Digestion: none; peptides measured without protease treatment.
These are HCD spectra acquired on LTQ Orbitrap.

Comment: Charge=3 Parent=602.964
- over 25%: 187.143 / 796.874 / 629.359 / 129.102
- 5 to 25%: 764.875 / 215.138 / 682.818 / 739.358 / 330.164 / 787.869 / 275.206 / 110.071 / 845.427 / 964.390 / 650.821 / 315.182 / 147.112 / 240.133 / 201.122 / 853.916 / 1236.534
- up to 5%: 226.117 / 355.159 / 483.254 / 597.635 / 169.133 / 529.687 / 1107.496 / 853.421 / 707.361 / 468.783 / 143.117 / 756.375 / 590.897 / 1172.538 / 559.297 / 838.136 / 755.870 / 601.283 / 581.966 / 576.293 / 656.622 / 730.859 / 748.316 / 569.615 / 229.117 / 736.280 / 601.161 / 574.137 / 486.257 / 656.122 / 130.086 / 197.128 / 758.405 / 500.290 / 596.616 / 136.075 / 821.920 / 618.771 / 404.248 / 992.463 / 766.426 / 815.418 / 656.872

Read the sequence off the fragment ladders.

The precursor, m/z 602.964 with charge state 3+, has neutral mass 1805.870 Da.

Here is the y series, read from the C-terminus and starting from water plus a proton (19.018):
y1 147.112: +128.094 = K
y2 275.206: +128.094 = K
y3 404.248: +129.042 = E
y5 629.359: +225.111 = perhaps P + Q (order unknown)
y6 758.405: +129.046 = E
y7 845.427: +87.022 = S
y8 992.463: +147.036 = M(+15.99)
y9 1107.496: +115.033 = D
y10 1236.534: +129.038 = E
Remaining mass between the last y ion and MH+: 570.34 = unidentified residues

b ladder, starting at 1.007 for a proton, read from the N-terminus:
b2 215.138: +214.131 = perhaps L/I + T (order unknown)
b3 330.164: +115.026 = D
b 815.418: +485.254 = unidentified residues

Joining the ladders at b 330.164 and y 1236.534: 241.19 = perhaps K + L/I (order unknown)

The steps fix (214.131 Da)D(241.19 Da)EDM[+15.9949]SE(225.111 Da)EKK, where a mass stands for residues that they leave open.

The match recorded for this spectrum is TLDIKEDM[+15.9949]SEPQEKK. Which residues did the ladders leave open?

TL accounts for the 214.131 gap (calc. 214.132).
IK accounts for the 241.19 gap (calc. 241.179).
PQ accounts for the 225.111 gap (calc. 225.111).
Total: 1805.872 Da calculated, 1805.870 Da from the precursor.

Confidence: very strong, 99%
Identified fragments:
- a2, 187.143
- y13++, 796.874
- y5, 629.359
- y1-H2O, 129.102
- y13-CH4SO++, 764.875
- b2, 215.138
- y11++, 682.818
- y12++, 739.358
- b3, 330.164
- y13-H2O++, 787.869
- y2, 275.206
- y7, 845.427
- y11-CH4SO++, 650.821
- y5++, 315.182
- y1, 147.112
- int LD-CO, 201.122
- y14++ 13C, 853.916
- y10, 1236.534
- int PQ, 226.117
- int EPQ, 355.159
- int PQEK, 483.254
- y9, 1107.496
- y14++, 853.421
- y12-CH4SO++, 707.361
- y10-CH4SO, 1172.538
- int LD, 229.117
- int DIKE, 486.257
- y1-NH3, 130.086
- b2-H2O, 197.128
- y6, 758.405
- y10++, 618.771
- y3, 404.248
- y8, 992.463
- b7, 815.418